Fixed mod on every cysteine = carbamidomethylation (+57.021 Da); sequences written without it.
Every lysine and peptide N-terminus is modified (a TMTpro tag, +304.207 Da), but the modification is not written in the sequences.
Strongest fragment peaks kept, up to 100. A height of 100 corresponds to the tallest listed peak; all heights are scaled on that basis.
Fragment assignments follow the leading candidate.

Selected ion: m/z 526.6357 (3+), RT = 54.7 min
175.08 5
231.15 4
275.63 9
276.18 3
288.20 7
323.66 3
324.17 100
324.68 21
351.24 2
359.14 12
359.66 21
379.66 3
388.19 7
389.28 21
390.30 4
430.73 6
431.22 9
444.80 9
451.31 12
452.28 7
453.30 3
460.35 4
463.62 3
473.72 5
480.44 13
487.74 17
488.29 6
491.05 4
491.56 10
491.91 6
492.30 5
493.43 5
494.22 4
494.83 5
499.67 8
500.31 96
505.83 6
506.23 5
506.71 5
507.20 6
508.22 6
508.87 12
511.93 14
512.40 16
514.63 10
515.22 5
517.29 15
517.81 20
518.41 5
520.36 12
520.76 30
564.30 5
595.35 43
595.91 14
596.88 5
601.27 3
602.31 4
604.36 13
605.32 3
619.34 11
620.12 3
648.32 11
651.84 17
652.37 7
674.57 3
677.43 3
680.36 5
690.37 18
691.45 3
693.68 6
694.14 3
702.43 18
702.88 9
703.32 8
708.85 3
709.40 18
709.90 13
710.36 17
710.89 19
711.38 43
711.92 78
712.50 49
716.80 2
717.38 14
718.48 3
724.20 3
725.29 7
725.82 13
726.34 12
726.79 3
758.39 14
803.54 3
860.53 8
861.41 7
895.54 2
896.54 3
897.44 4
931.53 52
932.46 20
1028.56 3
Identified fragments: y1+ = 175.08, y2+ = 276.18, b3++ = 324.17, b4++ = 359.66, y3+ = 389.28, y3+ isotope = 390.30, y8++ = 431.22, b6++ = 444.80, b7++ = 480.44, y4-H2O+ = 500.31, precursor-H2O+++ = 520.76, b9++ = 595.35, y5+ = 619.34, b10++ = 651.84, y6+ = 690.37, y6+ isotope = 691.45, b11++ = 702.43, b5-NH3+ = 758.39, y7+ = 803.54, y8+ = 860.53, y9+ = 931.53, y9+ isotope = 932.46
Putative peptide: RADAGIATELTR (firm)
Mods: only the fixed ones
Molecular formula: C60[13C]7H117N19[15N]2O22
Intensity explained: 41%
Cleavages seen: 8 of 11
Taxon: Streptomyces formicae
Precursor neutral mass: 1576.885 Da
Order not fixed by the main ion series: R1-D3, T8-E9

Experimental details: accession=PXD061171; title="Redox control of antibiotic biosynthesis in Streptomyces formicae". Species: Streptomyces formicae. Conditions of this sample: material: whole-cell biomass; medium: SFM agar; time: 5 days growth. The protease here was trypsin. Instrument used: Orbitrap Eclipse. Fragmentation used: CID. Fragments were measured at unit resolution, so match them within 0.5 m/z.